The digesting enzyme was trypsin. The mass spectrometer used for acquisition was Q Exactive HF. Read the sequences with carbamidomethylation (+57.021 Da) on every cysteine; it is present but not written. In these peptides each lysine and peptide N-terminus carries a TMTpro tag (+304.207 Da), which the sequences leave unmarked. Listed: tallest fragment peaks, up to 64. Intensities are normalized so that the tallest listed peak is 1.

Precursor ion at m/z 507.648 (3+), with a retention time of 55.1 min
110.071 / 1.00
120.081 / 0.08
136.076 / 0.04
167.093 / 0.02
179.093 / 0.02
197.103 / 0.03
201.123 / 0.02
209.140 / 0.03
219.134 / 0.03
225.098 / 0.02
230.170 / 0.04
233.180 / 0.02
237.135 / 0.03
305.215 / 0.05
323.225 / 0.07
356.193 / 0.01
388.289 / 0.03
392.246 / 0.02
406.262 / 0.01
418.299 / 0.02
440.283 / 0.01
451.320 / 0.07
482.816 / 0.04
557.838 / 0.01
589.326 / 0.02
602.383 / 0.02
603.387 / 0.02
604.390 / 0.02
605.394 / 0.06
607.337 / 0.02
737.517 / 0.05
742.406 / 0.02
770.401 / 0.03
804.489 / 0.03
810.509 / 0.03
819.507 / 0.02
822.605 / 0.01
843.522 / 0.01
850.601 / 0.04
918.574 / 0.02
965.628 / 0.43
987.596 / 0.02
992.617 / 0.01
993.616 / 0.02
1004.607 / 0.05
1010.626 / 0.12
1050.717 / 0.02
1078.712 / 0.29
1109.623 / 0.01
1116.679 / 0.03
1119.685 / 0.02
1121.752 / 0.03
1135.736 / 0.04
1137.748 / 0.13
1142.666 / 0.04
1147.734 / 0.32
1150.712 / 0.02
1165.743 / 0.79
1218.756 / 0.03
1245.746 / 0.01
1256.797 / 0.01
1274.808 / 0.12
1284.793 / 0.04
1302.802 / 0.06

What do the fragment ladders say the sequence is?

Precursor: m/z 507.648; charge: 3+; neutral mass: 1519.922 Da.

Beginning at a proton (1.007), read the b ions from the N-terminus:
b1 737.517: +736.510 = K(+304.21) with the terminal +304.21
b2 850.601: +113.084 = L/I
b3 965.628: +115.027 = D
b4 1078.712: +113.084 = L/I
b5 1165.743: +87.031 = S
b6 1302.802: +137.059 = H
Remaining mass between the last b ion and MH+ - H2O: 200.12 = a gap (could be L/I + S, or T + V, in either order)

The steps fix KLDLSH<200.12>, where a mass stands for residues that they leave open. Read L as L or I.

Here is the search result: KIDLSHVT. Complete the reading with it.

Gap 200.12 -> VT (200.116)
Its calculated mass is 1519.922 Da, and the precursor gives 1519.922.

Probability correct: 0.98
Peak identities:
  110.071 imm H
  197.103 internal-SH-CO
  201.123 y2-H2O
  209.140 internal-HV-CO
  219.134 y2
  225.098 internal-SH
  237.135 internal-HV
  305.215 intact tag
  356.193 y3
  737.517 b1
  822.605 a2
  850.601 b2
  965.628 b3
  1050.717 a4
  1078.712 b4
  1137.748 a5
  1147.734 b5-H2O
  1165.743 b5
  1274.808 a6
  1284.793 b6-H2O
  1302.802 b6